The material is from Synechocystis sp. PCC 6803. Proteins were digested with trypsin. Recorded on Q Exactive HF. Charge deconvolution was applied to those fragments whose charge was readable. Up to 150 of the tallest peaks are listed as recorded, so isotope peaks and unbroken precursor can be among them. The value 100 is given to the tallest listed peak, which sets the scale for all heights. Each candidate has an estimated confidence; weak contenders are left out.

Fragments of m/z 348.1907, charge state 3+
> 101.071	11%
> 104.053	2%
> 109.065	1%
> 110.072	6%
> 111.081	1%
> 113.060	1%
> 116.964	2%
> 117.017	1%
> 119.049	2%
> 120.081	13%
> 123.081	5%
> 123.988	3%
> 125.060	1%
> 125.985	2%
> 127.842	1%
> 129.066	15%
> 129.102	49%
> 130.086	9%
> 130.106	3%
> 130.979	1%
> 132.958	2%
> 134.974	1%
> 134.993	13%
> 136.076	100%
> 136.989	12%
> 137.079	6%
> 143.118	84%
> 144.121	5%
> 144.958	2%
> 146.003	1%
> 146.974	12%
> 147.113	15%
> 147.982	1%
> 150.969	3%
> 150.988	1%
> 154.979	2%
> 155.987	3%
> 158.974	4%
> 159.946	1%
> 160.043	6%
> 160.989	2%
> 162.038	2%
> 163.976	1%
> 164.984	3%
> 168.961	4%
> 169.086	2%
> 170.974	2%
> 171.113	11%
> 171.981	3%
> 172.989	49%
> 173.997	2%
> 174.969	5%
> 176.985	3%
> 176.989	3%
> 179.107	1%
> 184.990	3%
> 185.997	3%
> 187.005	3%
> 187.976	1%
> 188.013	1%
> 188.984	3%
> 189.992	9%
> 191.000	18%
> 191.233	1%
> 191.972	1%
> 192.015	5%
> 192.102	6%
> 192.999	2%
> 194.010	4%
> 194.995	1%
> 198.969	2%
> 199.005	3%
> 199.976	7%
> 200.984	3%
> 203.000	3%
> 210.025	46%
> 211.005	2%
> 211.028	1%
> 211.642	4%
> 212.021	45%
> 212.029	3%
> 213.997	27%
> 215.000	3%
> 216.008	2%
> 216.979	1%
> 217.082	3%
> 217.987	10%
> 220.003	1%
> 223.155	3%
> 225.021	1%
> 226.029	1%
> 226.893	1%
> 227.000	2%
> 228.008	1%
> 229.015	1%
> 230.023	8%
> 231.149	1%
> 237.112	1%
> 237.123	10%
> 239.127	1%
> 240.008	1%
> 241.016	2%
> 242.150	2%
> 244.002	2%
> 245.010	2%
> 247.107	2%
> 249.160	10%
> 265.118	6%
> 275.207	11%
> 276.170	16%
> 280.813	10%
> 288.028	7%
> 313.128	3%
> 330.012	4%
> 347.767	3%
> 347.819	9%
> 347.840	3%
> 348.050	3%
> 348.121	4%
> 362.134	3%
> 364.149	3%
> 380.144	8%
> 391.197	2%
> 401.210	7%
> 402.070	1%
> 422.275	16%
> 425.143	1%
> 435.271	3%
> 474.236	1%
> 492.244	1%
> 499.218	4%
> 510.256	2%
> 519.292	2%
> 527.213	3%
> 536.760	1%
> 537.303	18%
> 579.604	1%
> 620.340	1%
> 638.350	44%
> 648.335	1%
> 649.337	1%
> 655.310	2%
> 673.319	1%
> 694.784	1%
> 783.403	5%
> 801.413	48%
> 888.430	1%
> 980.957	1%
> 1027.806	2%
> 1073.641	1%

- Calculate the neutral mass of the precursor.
  1041.550 Da, where the mass equals 3 times (m/z − 1.00728).

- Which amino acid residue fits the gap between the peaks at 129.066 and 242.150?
  The two peaks differ by 113.084; this matches leucine or isoleucine (L/I), residue mass 113.084.

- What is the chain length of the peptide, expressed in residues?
  Peptide length = 9 residues.

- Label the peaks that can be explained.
  147.113 = y1, 275.207 = y2, 422.275 = y3, 211.642 = y3(2+), 537.303 = y4, 638.350 = y5, 801.413 = y6, 401.210 = y6(2+), 129.066 = b2, 242.150 = b3, 129.102 = y1-H2O, 130.086 = y1-NH3, 519.292 = y4-H2O, 620.340 = y5-H2O, 783.403 = y6-H2O, 101.071 = a2, 362.134 = int. YTD-H2O, 364.149 = int. TDF, 380.144 = int. YTD, 391.197 = int. DFK, 492.244 = int. TDFK, 527.213 = int. YTDF, 120.081 = imm F, 136.076 = imm Y, 130.106 = y1-H2O M+1, 137.079 = imm Y M+1

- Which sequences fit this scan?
  1. AGIYTDFKK, very strong, 99%

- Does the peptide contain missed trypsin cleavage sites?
  1; cleavage was missed after K8.

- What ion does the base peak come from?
  The ion at m/z 136.076 is imm Y, corresponding to the immonium ion of tyrosine.

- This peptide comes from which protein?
  Small ribosomal subunit protein bS21 (rpsU, P48949), residues 26 to 34.

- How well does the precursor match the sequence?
  +0.7 ppm, based on a calculated m/z of 348.1904.